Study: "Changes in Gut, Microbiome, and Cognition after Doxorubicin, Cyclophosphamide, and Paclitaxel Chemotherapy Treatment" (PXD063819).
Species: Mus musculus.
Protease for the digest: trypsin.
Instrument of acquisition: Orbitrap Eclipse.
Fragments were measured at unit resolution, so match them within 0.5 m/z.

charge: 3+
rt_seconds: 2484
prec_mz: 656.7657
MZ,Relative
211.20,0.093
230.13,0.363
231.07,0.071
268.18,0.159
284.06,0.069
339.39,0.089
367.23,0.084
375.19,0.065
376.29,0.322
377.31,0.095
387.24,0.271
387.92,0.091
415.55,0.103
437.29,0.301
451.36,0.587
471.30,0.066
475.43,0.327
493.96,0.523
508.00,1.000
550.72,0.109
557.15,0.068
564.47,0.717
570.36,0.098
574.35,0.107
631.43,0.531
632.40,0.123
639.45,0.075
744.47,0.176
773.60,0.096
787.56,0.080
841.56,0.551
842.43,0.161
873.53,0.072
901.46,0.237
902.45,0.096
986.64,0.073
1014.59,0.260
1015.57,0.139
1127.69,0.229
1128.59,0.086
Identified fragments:
- y1, 376.29
- y1 iso1, 377.31
- b3²⁺, 387.24
- b5²⁺, 451.36
- y2, 475.43
- b6²⁺, 508.00
- b7²⁺, 564.47
- y9²⁺, 570.36
- y3, 574.35
- y4, 631.43
- y4 iso1, 632.40
- y5, 744.47
- b3, 773.60
- y6, 841.56
- y6 iso1, 842.43
- a5, 873.53
- b5, 901.46
- b5 iso1, 902.45
- a6, 986.64
- b6, 1014.59
- b6 iso1, 1015.57
- b7, 1127.69
- b7 iso1, 1128.59
Candidate: (+229.16)-K(+229.16)ADGALLPIGVVK(+229.16)
Conf.: 99%
Calculated monoisotopic mass: 1967.2752 Da
Mass error: +0.1 ppm
Share of listed intensity explained: 73%
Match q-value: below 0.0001
Protein match: Intercellular adhesion molecule 1 (Icam1, P13597)
Taxon: Mus musculus
Measured neutral mass: 1967.275 Da